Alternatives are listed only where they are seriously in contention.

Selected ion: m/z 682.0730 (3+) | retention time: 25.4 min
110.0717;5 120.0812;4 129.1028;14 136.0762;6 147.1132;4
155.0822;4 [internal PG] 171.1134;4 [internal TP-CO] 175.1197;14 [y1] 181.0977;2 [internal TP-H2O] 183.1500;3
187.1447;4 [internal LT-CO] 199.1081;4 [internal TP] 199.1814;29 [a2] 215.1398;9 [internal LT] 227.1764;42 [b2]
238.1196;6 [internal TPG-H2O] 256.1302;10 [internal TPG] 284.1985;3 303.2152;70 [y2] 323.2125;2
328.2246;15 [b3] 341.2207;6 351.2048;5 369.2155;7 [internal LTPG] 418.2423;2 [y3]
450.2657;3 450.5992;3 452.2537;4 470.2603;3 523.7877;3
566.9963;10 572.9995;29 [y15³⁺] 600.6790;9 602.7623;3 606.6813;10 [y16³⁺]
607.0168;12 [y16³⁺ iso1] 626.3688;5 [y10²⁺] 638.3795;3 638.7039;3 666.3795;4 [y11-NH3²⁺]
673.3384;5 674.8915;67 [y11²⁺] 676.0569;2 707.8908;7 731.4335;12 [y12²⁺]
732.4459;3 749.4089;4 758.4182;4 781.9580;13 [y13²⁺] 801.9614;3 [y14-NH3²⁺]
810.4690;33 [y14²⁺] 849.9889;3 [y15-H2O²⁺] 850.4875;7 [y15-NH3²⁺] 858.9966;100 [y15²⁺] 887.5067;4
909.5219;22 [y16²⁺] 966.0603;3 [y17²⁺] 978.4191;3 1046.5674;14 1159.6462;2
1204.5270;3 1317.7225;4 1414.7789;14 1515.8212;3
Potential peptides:
1. ILTPGTLPPQIRPIEDKR - 0.99
Elemental formula: C92H158N26O26
Precursor error: +6.4 ppm
Matched intensity: 76%
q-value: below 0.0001
Protein: Phenylacetate-coenzyme A ligase, putative (DVU_3253, Q726B2)
Position in protein: 401-418
Protein's organism: Nitratidesulfovibrio vulgaris

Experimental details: Species listed for the study: Nitratidesulfovibrio vulgaris str. Hildenborough and Methanococcus maripaludis S2. Sample conditions: material: whole cells; medium: CCMA medium, anaerobic, 37 °C; time: stationary phase. Protein cleavage by trypsin. The measurements used Orbitrap Exploris 480 as the mass spectrometer and HCD for fragmentation.